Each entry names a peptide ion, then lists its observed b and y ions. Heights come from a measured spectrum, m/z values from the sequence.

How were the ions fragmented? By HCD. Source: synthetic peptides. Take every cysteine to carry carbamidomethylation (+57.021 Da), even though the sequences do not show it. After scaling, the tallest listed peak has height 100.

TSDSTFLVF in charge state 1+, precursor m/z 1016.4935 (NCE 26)
Masse 189.087, Int. 1.1 "b2"
Masse 265.155, Int. 8.7 "y2"
Masse 304.114, Int. 8.7 "b3"
Masse 378.239, Int. 2.2 "y3"
Masse 391.146, Int. 10.9 "b4"
Masse 492.194, Int. 13.0 "b5"
Masse 525.307, Int. 6.5 "y4"
Masse 626.355, Int. 2.2 "y5"
Masse 639.262, Int. 52.2 "b6"
Masse 752.346, Int. 100.0 "b7"
Masse 851.415, Int. 71.7 "b8"

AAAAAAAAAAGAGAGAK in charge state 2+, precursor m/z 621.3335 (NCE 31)
Masse 143.081, Int. 22.0 "b2"
Masse 147.113, Int. 4.0 "y1"
Masse 214.119, Int. 80.0 "b3"
Masse 218.150, Int. 3.0 "y2"
Masse 275.171, Int. 12.0 "y3"
Masse 285.156, Int. 95.0 "b4"
Masse 346.208, Int. 8.0 "y4"
Masse 356.193, Int. 100.0 "b5"
Masse 403.230, Int. 20.0 "y5"
Masse 427.230, Int. 87.0 "b6"
Masse 474.267, Int. 11.0 "y6"
Masse 498.267, Int. 53.0 "b7"
Masse 531.289, Int. 55.0 "y7"
Masse 569.304, Int. 30.0 "b8"
Masse 602.326, Int. 51.0 "y8"
Masse 640.341, Int. 15.0 "b9"
Masse 673.363, Int. 66.0 "y9"
Masse 711.378, Int. 4.0 "b10"
Masse 744.400, Int. 78.0 "y10"
Masse 768.400, Int. 2.0 "b11"
Masse 815.437, Int. 81.0 "y11"
Masse 886.474, Int. 69.0 "y12"
Masse 957.511, Int. 38.0 "y13"
Masse 1028.548, Int. 9.0 "y14"
Masse 1099.585, Int. 3.0 "y15"

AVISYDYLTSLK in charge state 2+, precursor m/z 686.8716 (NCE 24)
Masse 147.113, Int. 3.0 "y1"
Masse 171.113, Int. 64.0 "b2"
Masse 260.197, Int. 2.0 "y2"
Masse 284.197, Int. 32.0 "b3"
Masse 347.229, Int. 9.0 "y3"
Masse 371.229, Int. 16.0 "b4"
Masse 448.277, Int. 13.0 "y4"
Masse 501.761, Int. 5.0 "y8^2+"
Masse 534.292, Int. 1.0 "b5"
Masse 545.277, Int. 2.0 "y9^2+"
Masse 561.361, Int. 6.0 "y5"
Masse 601.819, Int. 72.0 "y10^2+"
Masse 649.319, Int. 2.0 "b6"
Masse 651.353, Int. 3.0 "y11^2+"
Masse 724.424, Int. 10.0 "y6"
Masse 812.383, Int. 2.0 "b7"
Masse 839.451, Int. 28.0 "y7"
Masse 925.467, Int. 2.0 "b8"
Masse 1002.514, Int. 43.0 "y8"
Masse 1089.546, Int. 100.0 "y9"
Masse 1202.630, Int. 54.0 "y10"

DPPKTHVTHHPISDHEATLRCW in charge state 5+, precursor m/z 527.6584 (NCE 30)
Masse 205.097, Int. 5.0 "y1"
Masse 213.087, Int. 22.5 "b2"
Masse 310.140, Int. 1.2 "b3"
Masse 338.674, Int. 3.8 "b6^2+"
Masse 365.128, Int. 7.5 "y2"
Masse 368.184, Int. 7.5 "y5^2+"
Masse 384.197, Int. 2.5 "b10^3+"
Masse 403.703, Int. 2.5 "y6^2+"
Masse 463.219, Int. 1.2 "y11^3+"
Masse 468.224, Int. 5.0 "y7^2+"
Masse 483.253, Int. 12.5 "b13^3+"
Masse 495.570, Int. 100.0 "y12^3+"
Masse 507.262, Int. 10.0 "b9^2+"
Masse 521.229, Int. 22.5 "y3"
Masse 521.595, Int. 3.8 "b14^3+"
Masse 536.753, Int. 15.0 "y8^2+"
Masse 541.256, Int. 18.8 "y13^3+"
Masse 567.281, Int. 10.0 "b15^3+"
Masse 575.791, Int. 10.0 "b10^2+"
Masse 586.943, Int. 6.2 "y14^3+"
Masse 594.267, Int. 2.5 "y9^2+"
Masse 610.296, Int. 1.2 "b16^3+"
Masse 620.625, Int. 12.5 "y15^3+"
Masse 634.313, Int. 22.5 "y4"
Masse 637.783, Int. 22.5 "y10^2+"
Masse 653.648, Int. 10.0 "y16^3+"
Masse 676.341, Int. 12.5 "b6"
Masse 694.325, Int. 12.5 "y11^2+"
Masse 699.334, Int. 6.2 "y17^3+"
Masse 724.376, Int. 15.0 "b13^2+"
Masse 733.017, Int. 20.0 "y18^3+"
Masse 735.361, Int. 53.8 "y5"
Masse 742.851, Int. 62.5 "y12^2+"
Masse 775.715, Int. 3.8 "y19^3+"
Masse 781.889, Int. 3.8 "b14^2+"
Masse 806.398, Int. 51.3 "y6"
Masse 808.066, Int. 2.5 "y20^3+"
Masse 811.381, Int. 6.2 "y13^2+"
Masse 930.434, Int. 1.2 "y15^2+"
Masse 935.440, Int. 12.5 "y7"
Masse 979.968, Int. 1.2 "y16^2+"
Masse 1013.516, Int. 1.2 "b9"
Masse 1072.499, Int. 1.2 "y8"
Masse 1274.558, Int. 1.2 "y10"

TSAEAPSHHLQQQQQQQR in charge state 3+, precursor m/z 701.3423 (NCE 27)
Masse 175.119, Int. 1.3 "y1"
Masse 189.087, Int. 13.3 "b2"
Masse 260.124, Int. 5.3 "b3"
Masse 303.178, Int. 1.3 "y2"
Masse 389.167, Int. 12.0 "b4"
Masse 431.236, Int. 2.7 "y3"
Masse 460.204, Int. 8.0 "b5"
Masse 516.249, Int. 1.3 "b10^2+"
Masse 559.295, Int. 5.3 "y4"
Masse 580.278, Int. 4.0 "b11^2+"
Masse 644.307, Int. 4.0 "b12^2+"
Masse 661.340, Int. 5.3 "y10^2+"
Masse 687.353, Int. 5.3 "y5"
Masse 708.337, Int. 2.7 "b13^2+"
Masse 729.869, Int. 5.3 "y11^2+"
Masse 772.366, Int. 2.7 "b14^2+"
Masse 773.385, Int. 5.3 "y12^2+"
Masse 815.412, Int. 4.0 "y6"
Masse 821.911, Int. 100.0 "y13^2+"
Masse 857.430, Int. 50.7 "y14^2+"
Masse 921.951, Int. 29.3 "y15^2+"
Masse 943.470, Int. 5.3 "y7"
Masse 957.470, Int. 44.0 "y16^2+"
Masse 1000.986, Int. 5.3 "y17^2+"
Masse 1071.529, Int. 4.0 "y8"
Masse 1184.613, Int. 2.7 "y9"
Masse 1321.672, Int. 1.3 "y10"

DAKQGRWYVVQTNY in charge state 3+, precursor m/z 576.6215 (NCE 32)
Masse 182.081, Int. 69.0 "y1"
Masse 187.071, Int. 7.0 "b2"
Masse 296.124, Int. 19.0 "y2"
Masse 315.166, Int. 4.0 "b3"
Masse 328.677, Int. 2.0 "b6^2+"
Masse 397.172, Int. 5.0 "y3"
Masse 421.717, Int. 2.0 "b7^2+"
Masse 443.225, Int. 14.0 "b4"
Masse 503.249, Int. 29.0 "b8^2+"
Masse 552.783, Int. 100.0 "b9^2+"
Masse 602.317, Int. 66.0 "b10^2+"
Masse 656.347, Int. 7.0 "b6"
Masse 666.346, Int. 29.0 "b11^2+"
Masse 716.870, Int. 7.0 "b12^2+"
Masse 773.892, Int. 3.0 "b13^2+"
Masse 842.427, Int. 4.0 "b7"
Masse 1005.490, Int. 11.0 "b8"
Masse 1104.558, Int. 25.0 "b9"
Masse 1203.627, Int. 20.0 "b10"
Masse 1331.686, Int. 2.0 "b11"